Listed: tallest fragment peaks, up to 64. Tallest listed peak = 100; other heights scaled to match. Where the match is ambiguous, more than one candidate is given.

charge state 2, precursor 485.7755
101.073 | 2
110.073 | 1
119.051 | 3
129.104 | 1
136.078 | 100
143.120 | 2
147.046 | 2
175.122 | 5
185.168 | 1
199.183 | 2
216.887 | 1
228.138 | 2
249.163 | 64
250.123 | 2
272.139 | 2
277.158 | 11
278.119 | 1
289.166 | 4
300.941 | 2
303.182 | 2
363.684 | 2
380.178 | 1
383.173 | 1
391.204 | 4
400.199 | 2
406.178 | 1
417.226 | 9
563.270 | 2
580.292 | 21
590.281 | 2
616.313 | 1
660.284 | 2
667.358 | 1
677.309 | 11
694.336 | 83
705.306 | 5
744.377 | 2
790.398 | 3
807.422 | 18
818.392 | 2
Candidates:
1) LLQASPADR (prob. 90%)
Modified residues: none | Molecular formula: C41H71N13O14 | Monoisotopic mass: 969.5243 Da | Precursor mass error: +12.5 ppm | Bonds covered: 3 of 8 | Protein match: Exodeoxyribonuclease 7 large subunit (xseA, A0A291KHF5) | Measured neutral mass: 969.536 Da | Residues the ladder does not order: A4-D8
Marked peaks: 175.12 (y1+ +R), 616.31 (y6+), 744.38 (y7+ +Q), 272.14 (y2-H2O+), 363.68 (y7-H2O++), 199.18 (a2+)

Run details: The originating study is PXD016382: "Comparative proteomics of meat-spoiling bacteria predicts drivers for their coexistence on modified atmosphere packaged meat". Sample details: material: bacterial cells; medium: meat simulation medium; time: exponential growth phase. Proteolysis was carried out with trypsin. Which instrument and fragmentation? Q Exactive HF-X and HCD.